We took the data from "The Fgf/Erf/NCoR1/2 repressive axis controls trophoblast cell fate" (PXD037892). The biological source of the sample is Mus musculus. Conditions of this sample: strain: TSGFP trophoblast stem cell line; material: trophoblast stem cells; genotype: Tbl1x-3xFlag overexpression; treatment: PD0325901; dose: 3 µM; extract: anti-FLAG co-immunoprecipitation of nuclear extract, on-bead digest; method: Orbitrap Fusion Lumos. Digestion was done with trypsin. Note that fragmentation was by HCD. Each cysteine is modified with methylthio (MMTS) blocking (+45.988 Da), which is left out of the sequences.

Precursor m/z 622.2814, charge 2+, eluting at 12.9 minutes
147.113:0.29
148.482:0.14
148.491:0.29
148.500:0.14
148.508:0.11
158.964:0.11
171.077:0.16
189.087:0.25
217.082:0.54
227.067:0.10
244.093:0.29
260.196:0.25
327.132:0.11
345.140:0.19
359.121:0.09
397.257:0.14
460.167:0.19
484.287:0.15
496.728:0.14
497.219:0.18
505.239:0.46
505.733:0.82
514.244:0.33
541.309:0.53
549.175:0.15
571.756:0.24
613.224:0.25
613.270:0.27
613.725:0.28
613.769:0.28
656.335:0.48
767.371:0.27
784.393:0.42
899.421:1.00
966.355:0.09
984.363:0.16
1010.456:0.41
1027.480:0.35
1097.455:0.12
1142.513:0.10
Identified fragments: y1+ (147.113), a2+ (189.087), b2+ (217.082), internal DQ (244.093), y2+ (260.196), b3-H2O+ (327.132), b3+ (345.140), internal DQD (359.121), y3+ (397.257), b4+ (460.167), y4+ (484.287), y9-H2O++ (505.239), y9-NH3++ (505.733), y9++ (514.244), y5+ (541.309), y10++ (571.756), precursor-H2O++ (613.270), precursor-NH3++ (613.769), y6+ (656.335), y7-NH3+ (767.371), y7+ (784.393), y8+ (899.421), b9-H2O+ (966.355), b9+ (984.363), y9-NH3+ (1010.456), y9+ (1027.480), b10+ (1097.455), y10+ (1142.513)
Possible sequences: {"TDQDQDGSHIK": "secure"}
Calculated monoisotopic mass: 1242.5477 Da
Error: +0.5 ppm
Precursor neutral mass: 1242.548 Da
Cleavage: one end was not made by the enzyme
Residues whose order the peaks leave open: none